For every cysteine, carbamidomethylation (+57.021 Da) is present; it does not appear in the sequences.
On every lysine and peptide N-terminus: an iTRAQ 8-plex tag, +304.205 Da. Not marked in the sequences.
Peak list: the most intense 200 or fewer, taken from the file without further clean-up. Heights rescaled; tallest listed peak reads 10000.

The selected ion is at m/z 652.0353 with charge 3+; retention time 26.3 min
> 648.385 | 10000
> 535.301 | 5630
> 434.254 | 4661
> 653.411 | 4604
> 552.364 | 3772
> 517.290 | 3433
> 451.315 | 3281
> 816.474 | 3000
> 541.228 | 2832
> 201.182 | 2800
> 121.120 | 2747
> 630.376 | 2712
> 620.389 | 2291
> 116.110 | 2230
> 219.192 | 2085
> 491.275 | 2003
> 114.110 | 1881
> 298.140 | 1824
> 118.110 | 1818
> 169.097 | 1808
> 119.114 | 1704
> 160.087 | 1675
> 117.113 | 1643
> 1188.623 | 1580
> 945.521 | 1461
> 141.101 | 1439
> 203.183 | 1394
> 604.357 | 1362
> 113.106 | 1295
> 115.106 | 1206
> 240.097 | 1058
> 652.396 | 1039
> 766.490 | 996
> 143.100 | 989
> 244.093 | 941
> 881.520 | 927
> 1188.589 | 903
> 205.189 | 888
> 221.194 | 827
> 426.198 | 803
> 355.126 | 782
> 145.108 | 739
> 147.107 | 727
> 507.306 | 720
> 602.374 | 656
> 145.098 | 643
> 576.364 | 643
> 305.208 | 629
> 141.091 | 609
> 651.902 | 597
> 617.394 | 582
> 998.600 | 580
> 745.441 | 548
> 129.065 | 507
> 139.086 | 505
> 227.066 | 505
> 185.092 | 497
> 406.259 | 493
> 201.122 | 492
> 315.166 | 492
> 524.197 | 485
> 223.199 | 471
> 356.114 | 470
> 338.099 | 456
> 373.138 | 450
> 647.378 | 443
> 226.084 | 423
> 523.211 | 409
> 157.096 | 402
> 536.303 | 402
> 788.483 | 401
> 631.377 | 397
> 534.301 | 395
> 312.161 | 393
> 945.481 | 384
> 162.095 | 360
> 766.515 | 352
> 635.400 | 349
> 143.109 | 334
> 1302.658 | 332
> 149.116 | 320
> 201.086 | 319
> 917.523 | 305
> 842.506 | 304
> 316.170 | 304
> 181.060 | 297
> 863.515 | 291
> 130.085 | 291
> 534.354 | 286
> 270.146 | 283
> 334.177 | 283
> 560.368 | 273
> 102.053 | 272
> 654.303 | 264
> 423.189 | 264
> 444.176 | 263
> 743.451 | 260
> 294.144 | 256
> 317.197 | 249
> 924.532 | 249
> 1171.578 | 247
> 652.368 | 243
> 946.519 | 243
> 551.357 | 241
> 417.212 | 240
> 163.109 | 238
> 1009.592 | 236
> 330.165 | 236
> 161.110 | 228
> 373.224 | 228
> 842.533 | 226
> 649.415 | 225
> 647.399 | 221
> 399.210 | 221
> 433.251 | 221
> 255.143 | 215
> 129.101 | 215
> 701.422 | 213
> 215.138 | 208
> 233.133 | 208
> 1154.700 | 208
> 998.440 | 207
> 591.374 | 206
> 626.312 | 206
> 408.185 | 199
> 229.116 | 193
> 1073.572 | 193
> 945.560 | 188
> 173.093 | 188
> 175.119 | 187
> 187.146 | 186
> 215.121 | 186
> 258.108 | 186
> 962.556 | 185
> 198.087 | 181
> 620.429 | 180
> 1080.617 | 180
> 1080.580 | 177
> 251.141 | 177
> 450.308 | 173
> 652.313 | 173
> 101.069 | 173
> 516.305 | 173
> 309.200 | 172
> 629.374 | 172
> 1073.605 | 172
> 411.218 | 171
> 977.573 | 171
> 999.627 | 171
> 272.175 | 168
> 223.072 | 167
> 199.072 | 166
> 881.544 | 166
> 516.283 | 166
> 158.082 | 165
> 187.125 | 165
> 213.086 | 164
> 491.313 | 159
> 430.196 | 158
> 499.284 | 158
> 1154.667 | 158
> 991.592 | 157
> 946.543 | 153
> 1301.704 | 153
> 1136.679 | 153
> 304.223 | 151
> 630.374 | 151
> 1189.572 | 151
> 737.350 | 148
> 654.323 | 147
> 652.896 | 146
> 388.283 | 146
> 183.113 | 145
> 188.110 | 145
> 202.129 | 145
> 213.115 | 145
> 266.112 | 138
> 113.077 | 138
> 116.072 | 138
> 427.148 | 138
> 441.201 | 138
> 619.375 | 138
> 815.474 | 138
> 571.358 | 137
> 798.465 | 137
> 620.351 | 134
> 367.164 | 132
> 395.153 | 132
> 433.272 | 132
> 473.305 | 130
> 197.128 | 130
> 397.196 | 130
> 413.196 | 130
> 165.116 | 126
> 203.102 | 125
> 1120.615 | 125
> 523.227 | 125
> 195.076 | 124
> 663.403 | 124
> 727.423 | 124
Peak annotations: E immonium at 102.053, reporter ion at 113.106, reporter ion at 114.110, reporter ion at 115.106, reporter ion at 116.110, reporter ion at 117.113, reporter ion at 118.110, reporter ion at 119.114, reporter ion at 121.120, internal-PA-CO at 141.101, internal-PA at 169.097, internal-AE-CO at 173.093, internal-TT-H2O at 185.092, internal-TL-H2O at 197.128, internal-AE at 201.086, internal-DL-CO at 201.122, internal-TT at 203.102, internal-TL at 215.138, internal-DL at 229.116, internal-EQ-H2O at 240.097, internal-QD at 244.093, internal-EQ at 258.108, internal-PAE at 298.140, internal-DLT at 330.165, a1 at 406.259, internal-PAEQ at 426.198, b1 at 434.254, y1 at 451.315, a2 at 507.306, b2-H2O at 517.290, y2-H2O at 534.354, b2 at 535.301, b2 M+1 at 536.303, y2 at 552.364, a3 at 620.389, b3-H2O at 630.376, b3-H2O M+1 at 631.377, y3-H2O at 635.400, b3 at 648.385, internal-PAEQDL at 654.303, b4-H2O at 727.423, b4 at 745.441, y4 at 766.490, a5 at 788.483, b5-H2O at 798.465, b5 at 816.474, y5-H2O at 863.515, y5 at 881.520, a6 at 917.523, b6 at 945.521, b6 M+1 at 946.519, y6 at 1009.592, b7 at 1073.572, y7-H2O at 1120.615, b8-NH3 at 1171.578, b8 at 1188.589, b9 at 1301.704
Suggested sequence: ETLPAEQDLTTK
Chance of being right: 0.99
Monoisotopic mass: 1953.0880 Da | Error: -2.0 ppm | Explained intensity: 56% | Bonds covered: 11 of 11 | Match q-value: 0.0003 | From protein: Proteasome subunit alpha type-1 (Psma1, Q9R1P4) | Residues: 197-208 | Species: Mus musculus

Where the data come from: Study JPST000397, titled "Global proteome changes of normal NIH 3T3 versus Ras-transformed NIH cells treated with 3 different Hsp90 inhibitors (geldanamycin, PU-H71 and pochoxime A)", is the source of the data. The sample material stems from Mus musculus. Sample conditions: material: cultured fibroblast cells; time: 24 h treatment; medium: DMEM with 10% fetal bovine serum; mixed in run: normal NIH-3T3 and Ras-transformed NIH-3T3 cells treated with vehicle (DMSO), geldanamycin, PU-H71 or pochoxime A. The proteins underwent trypsin digestion. The peptides were measured on TripleTOF 5600.